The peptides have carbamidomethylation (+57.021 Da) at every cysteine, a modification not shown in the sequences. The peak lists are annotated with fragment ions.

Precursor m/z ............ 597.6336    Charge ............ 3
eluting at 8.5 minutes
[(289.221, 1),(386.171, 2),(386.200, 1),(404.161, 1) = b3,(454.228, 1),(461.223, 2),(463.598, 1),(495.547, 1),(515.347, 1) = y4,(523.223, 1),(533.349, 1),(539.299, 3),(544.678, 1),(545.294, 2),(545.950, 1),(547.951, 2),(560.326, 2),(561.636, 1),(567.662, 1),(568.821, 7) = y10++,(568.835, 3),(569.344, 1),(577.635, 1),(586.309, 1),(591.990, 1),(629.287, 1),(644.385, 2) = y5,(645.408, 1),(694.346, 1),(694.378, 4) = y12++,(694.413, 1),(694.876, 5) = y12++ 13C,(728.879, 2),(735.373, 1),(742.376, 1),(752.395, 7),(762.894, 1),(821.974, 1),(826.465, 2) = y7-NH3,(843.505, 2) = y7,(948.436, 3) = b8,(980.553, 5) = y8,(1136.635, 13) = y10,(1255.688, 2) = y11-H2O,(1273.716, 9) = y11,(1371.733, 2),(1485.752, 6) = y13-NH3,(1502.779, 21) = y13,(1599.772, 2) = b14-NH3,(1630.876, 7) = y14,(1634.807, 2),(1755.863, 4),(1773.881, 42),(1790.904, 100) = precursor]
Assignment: CKDNHGVHAQEALRR
Match confidence: firm
Alternatives: none in contention
Modified residues: only the fixed ones; Elemental formula: C72H119N29O23S; Theoretical neutral mass: 1789.8754 Da; Intensity explained: 65%; Backbone bonds with an ion: 9 of 14; Order taken from the database: G6-V7, A9-Q10, A12-R15

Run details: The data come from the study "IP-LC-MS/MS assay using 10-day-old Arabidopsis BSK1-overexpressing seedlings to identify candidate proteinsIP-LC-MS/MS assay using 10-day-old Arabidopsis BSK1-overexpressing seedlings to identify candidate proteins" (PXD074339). The sample was sourced from Arabidopsis thaliana. Conditions of this sample: material: seedlings; time: 10 days; extract: anti-GFP immunoprecipitation. The peptides result from digestion with trypsin. Spectra from timsTOF Pro, fragmentation method CID.